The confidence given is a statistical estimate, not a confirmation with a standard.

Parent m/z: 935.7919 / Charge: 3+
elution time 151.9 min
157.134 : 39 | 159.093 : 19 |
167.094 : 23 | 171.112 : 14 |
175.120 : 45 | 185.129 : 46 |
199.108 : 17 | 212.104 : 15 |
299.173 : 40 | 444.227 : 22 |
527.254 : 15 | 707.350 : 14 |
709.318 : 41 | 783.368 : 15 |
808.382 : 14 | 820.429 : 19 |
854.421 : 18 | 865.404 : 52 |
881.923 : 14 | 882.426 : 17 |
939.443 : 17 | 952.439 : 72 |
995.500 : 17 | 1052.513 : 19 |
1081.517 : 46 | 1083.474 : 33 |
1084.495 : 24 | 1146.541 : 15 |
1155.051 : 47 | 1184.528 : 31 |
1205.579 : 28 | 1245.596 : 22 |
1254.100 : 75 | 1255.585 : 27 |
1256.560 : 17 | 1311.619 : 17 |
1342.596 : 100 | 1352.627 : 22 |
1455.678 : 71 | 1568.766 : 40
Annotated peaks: {"a2": 157.134, "internal PT-CO": 171.112, "y1": 175.120, "b2": 185.129, "internal PT": 199.108, "internal NP": 212.104, "b3": 299.173, "y5": 709.318, "y6": 808.382, "y7": 865.404, "y15^2+": 881.923, "y15^2+ isotope": 882.426, "y8": 952.439, "y17^2+": 995.500, "y19^2+": 1081.517, "y9": 1083.474, "y20-NH3^2+": 1146.541, "y20^2+": 1155.051, "y10": 1184.528, "y21^2+": 1205.579, "y22-NH3^2+": 1245.596, "y22^2+": 1254.100, "y12": 1342.596, "y13": 1455.678, "y14": 1568.766}
Proposed peptides:
1. LANPTFGDLNH[Carbamidomethyl]LISATMSGVTC[Carbamidomethyl]C[Carbamidomethyl]LR, probability 0.90
Monoisotopic mass: 2804.3408 Da
Matched intensity: 77%
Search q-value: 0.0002
Neutral mass: 2804.354 Da
Residues the ladder does not order: L1-A2, G7-D8, L9-N10, S14-A15, T21-L24

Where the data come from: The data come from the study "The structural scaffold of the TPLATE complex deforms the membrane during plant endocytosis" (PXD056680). Sample origin: Arabidopsis thaliana. Purified TPLATE complex crosslinked with DSSO in solution, reduced, alkylated, Trypsin/LysC digested; nanoLC on 50 cm μPAC C18 column, Orbitrap Fusion Lumos data-dependent acquisition with stepped HCD. The digesting enzyme was trypsin.